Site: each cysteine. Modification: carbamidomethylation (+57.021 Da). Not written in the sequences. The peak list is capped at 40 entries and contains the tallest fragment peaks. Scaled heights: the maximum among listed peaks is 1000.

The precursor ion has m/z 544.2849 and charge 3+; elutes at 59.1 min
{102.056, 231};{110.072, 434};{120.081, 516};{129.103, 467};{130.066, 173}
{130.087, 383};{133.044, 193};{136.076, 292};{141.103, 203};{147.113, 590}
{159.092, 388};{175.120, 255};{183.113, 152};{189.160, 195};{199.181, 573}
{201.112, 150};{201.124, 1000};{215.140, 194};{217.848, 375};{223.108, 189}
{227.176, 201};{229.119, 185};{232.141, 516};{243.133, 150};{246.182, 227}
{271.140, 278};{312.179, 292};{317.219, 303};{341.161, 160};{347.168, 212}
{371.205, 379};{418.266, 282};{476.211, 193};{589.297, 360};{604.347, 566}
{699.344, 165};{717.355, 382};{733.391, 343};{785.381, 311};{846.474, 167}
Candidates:
  LK[GG]ENADLEWTAVK: 0.99
Modified residues: a diglycine remnant of ubiquitin on K2 | Molecular formula: C72H115N19O24 | Theoretical neutral mass: 1629.8362 Da | Precursor mass error: -2.1 ppm | Bond coverage: 7 of 12 | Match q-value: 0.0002 | Protein: Interleukin-1 receptor-associated kinase 1 (IRAK1, P51617) | Residues: 241-253 | Precursor neutral mass: 1629.833 Da | Residues the ladder does not order: L1-D6
Interpreted peaks: 201.12 y4-17^2 | 147.11 y1 | 604.35 y5 | 129.10 y1-18 | 159.09 Imm-W | 130.09 y1-17 | 733.39 y6 | 785.38 b6 | 317.22 y3 | 418.27 y4 | 102.06 Imm-E | 246.18 y2 | 846.47 y7

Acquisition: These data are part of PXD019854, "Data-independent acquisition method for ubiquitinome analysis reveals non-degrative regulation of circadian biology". Species of origin: Homo sapiens. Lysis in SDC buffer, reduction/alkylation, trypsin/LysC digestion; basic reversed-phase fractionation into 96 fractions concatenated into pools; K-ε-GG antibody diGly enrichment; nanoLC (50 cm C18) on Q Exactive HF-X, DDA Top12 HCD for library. Experimental condition: strain: U2OS; material: cells; treatment: MG132 (proteasome inhibitor); dose: 10 µM; time: 4 h; medium: DMEM with 10% fetal bovine serum; extract: diGly (K-ε-GG) antibody enrichment; fraction: pool P1. The peptides come from proteins digested with trypsin. How were the ions fragmented? By HCD.